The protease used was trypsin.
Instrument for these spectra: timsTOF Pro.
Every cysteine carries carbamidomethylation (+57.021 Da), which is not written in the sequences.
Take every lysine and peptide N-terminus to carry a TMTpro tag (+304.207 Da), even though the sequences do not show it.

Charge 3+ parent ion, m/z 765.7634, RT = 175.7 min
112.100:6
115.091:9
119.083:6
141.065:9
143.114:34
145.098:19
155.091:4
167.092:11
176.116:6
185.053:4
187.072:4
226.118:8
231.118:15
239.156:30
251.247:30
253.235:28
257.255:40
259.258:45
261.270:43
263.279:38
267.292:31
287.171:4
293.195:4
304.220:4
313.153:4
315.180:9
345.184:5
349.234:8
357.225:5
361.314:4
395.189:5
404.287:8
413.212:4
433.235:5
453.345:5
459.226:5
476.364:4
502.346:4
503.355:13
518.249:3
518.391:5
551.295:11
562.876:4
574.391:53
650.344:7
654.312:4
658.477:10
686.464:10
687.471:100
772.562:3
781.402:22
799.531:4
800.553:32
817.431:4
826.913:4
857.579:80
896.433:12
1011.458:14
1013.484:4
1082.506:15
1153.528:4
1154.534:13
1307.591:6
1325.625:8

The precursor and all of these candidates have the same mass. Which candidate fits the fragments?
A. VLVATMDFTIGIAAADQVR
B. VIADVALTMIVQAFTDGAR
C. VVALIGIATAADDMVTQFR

C fits best. Counting the matched b and y ions gives 2 for A, 1 for B and 13 for C.

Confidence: 99%
Peak assignments:
ion	m/z
y4	551.295
y6	781.402
y7	896.433
y8	1011.458
y9	1082.506
y10	1153.528
y12	1325.625
b1	404.287
b2	503.355
b3	574.391
b4	687.471
b5	800.553
b6	857.579
y12-18	1307.591
y12-18^2	654.312
a5	772.562
internal AD	187.072
internal MV	231.118